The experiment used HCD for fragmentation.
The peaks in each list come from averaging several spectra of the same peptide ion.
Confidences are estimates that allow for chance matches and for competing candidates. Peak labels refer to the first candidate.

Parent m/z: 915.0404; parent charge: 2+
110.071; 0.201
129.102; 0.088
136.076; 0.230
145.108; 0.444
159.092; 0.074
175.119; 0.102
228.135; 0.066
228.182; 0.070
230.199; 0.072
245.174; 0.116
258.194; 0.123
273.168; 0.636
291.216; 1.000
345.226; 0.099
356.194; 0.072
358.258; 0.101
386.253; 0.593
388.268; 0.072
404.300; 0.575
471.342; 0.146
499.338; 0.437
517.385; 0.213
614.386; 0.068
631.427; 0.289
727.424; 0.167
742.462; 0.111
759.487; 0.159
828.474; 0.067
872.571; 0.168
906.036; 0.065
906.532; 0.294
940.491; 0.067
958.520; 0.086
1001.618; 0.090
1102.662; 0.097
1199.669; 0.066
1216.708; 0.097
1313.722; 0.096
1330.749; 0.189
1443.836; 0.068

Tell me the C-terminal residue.
K = lysine.

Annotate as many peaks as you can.
mz,ion
145.108,whole tag
228.135,internal-IN
245.174,a1
273.168,b1
291.216,y1
356.194,internal-LQN
358.258,a2
386.253,b2
404.300,y2
471.342,a3
499.338,b3
517.385,y3
631.427,y4
727.424,b5
742.462,y5-17
759.487,y5
828.474,b6
872.571,y6
906.036,parent-18(2+)
906.532,parent-17(2+)
940.491,b7-17
1001.618,y7
1102.662,y8
1199.669,y9-17
1216.708,y9
1313.722,y10-17
1330.749,y10
1443.836,y11

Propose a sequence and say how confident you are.
[iTRAQ4plex]-QLINNTELQNLLK[iTRAQ4plex]
P(correct): 0.99

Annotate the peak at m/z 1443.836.
m/z 1443.836, ion y11, the last 11 residues (INNTELQNLLK), charge 1+.